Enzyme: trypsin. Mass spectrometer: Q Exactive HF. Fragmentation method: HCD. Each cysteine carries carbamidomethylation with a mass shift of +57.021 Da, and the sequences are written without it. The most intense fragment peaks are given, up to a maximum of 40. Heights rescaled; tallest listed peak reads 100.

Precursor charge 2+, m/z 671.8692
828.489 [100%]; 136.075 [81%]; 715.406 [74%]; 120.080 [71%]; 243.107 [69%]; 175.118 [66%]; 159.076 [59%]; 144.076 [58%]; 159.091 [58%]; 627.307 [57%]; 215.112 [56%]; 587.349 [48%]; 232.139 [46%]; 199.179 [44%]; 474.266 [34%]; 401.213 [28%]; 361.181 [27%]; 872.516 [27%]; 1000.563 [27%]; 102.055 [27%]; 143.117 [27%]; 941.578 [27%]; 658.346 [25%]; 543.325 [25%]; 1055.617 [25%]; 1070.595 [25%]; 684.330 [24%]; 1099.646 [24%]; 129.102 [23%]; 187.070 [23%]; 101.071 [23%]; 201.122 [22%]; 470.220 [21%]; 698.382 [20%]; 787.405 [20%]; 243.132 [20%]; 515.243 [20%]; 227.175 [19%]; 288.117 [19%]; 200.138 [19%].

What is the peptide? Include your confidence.
TGENLLQLLEGR
Certainty: very strong

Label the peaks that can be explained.
101.071 is imm Q; 102.055 is imm E; 159.076 is b(2); 175.118 is y(1); 187.070 is int GE; 199.179 is int LL-CO; 215.112 is y(2)-NH3; 227.175 is int LL; 232.139 is y(2); 243.132 is int LE; 288.117 is b(3); 361.181 is y(3); 474.266 is y(4); 515.243 is b(5); 587.349 is y(5); 698.382 is y(6)-NH3; 715.406 is y(6); 828.489 is y(7); 941.578 is y(8); 1055.617 is y(9)

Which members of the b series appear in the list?
b2, b3 and b5.

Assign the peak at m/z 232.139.
The signal at m/z 232.139 corresponds to y(2), namely the last 2 residues (GR), charge 1+.